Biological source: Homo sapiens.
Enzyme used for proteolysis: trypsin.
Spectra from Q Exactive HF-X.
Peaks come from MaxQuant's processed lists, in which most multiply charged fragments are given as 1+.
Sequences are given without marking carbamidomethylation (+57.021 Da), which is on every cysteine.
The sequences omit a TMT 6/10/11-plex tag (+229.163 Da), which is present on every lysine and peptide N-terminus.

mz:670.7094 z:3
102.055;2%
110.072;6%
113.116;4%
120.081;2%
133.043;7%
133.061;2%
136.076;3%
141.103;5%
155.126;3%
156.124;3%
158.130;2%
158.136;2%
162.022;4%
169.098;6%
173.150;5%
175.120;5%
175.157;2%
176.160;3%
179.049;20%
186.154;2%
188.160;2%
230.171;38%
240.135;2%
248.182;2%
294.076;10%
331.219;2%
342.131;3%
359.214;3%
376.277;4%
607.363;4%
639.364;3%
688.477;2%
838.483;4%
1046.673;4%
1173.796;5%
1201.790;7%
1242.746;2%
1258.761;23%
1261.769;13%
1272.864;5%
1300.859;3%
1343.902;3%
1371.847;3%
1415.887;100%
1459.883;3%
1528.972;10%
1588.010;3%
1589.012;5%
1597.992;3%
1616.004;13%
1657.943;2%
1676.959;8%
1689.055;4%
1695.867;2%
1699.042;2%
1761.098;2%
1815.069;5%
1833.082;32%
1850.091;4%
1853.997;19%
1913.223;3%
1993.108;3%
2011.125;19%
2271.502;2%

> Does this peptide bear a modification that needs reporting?
None.

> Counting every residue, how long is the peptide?
11 residues in total.

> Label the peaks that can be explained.
y1 = 179.049, y2 = 294.076, b1 = 359.214, b4 = 1201.790, b5 = 1300.859, b6 = 1415.887, b7 = 1528.972, b8 = 1616.004, b8-H2O = 1597.992, b9-H2O = 1699.042, a1 = 331.219, a2 = 688.477, a4 = 1173.796, a5 = 1272.864, a8 = 1588.010, imm E = 102.055, imm C(cam) = 133.043, tag ion = 230.171, a8 13C = 1589.012

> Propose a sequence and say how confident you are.
EKQKVDLSTDC [almost certain]

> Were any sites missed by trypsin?
The peptide has 2, after K2 and K4.

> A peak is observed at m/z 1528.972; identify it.
For m/z 1528.972, the assignment is b7: the first 7 residues (EKQKVDL), charge 1+.